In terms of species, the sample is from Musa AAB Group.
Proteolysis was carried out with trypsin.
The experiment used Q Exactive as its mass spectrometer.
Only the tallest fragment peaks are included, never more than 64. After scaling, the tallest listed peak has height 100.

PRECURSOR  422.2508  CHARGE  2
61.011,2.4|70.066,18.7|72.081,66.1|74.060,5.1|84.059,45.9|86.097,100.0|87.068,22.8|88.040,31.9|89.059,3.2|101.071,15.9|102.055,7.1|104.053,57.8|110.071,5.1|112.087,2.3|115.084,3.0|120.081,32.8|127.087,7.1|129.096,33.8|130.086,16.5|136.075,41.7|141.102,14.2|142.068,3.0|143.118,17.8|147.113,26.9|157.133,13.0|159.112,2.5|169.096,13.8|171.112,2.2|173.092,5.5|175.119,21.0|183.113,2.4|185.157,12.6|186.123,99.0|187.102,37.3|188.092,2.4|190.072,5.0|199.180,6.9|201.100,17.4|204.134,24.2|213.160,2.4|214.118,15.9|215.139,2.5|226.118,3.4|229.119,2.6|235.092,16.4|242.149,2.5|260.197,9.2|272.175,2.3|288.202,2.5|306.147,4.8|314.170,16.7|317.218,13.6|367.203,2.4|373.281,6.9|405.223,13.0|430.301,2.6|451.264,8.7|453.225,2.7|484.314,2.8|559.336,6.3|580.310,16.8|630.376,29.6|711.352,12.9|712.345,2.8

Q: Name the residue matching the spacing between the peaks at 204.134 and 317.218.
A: That is a gap of 113.084, so it matches leucine or isoleucine (L/I) (residue mass 113.084).

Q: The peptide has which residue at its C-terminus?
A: It is lysine (K).

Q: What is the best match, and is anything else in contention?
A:
- NVAELIGK | 0.99

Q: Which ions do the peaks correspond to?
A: 72.081 V immonium; 86.097 L/I immonium; 102.055 E immonium; 130.086 y1-NH3; 147.113 y1; 186.123 a2; 204.134 y2; 214.118 b2; 314.170 int. AEL; 317.218 y3; 430.301 y4; 630.376 y6

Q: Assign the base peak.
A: What appears at m/z 86.097 is L/I immonium, namely the immonium ion of leucine or isoleucine.

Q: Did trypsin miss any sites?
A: The peptide contains none.

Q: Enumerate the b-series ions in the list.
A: b2.

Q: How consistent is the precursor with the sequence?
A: m/z (calc) = 422.2504; error = +1.0 ppm.